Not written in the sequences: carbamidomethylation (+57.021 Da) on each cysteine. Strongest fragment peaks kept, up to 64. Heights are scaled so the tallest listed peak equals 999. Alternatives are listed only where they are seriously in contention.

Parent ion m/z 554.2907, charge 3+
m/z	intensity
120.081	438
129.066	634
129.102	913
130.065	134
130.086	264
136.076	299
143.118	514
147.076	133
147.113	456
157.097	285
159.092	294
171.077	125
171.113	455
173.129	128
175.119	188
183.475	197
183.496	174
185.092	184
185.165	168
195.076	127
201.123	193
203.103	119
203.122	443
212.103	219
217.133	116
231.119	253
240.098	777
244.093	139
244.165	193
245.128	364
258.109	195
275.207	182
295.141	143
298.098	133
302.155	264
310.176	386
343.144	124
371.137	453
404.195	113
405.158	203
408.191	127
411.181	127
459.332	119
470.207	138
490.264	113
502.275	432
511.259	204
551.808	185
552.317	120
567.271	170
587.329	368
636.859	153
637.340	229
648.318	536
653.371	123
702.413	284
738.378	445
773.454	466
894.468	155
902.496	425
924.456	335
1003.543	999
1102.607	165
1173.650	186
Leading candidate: EQMVAVTEANEALKK
Match confidence: near certain
Not ruled out: none in contention
Molecular formula: C70H121N19O25S
Calculated monoisotopic mass: 1659.8502 Da
Protein match: Golgin subfamily A member 3 (GOLGA3, Q08378)
Residues: 944-958
Species: Homo sapiens
Measured neutral mass: 1659.850 Da
Residues the ladder does not order: E1-Q2, N10-E11, A12-L13
Peak identities:
y(1) +K 147.113
y(2) +K 275.207
y(4) +AL 459.332
y(6) +NE 702.413
y(7) +A 773.454
y(8) +E 902.496
y(9) +T 1003.543
y(9)++ 502.275
y(10) +V 1102.607
y(10)++ 551.808
y(11) +A 1173.650
y(11)++ 587.329
y(12)++ +V 636.859
b(2) +EQ 258.109
y(1)-H2O 129.102
y(1)-NH3 130.086
b(2)-H2O 240.098
b(3)-H2O 371.137
b(4)-H2O 470.207
internal MVA 302.155

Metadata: Material from Homo sapiens was analysed. Peptides were generated by digestion with trypsin. Fragmentation method: HCD.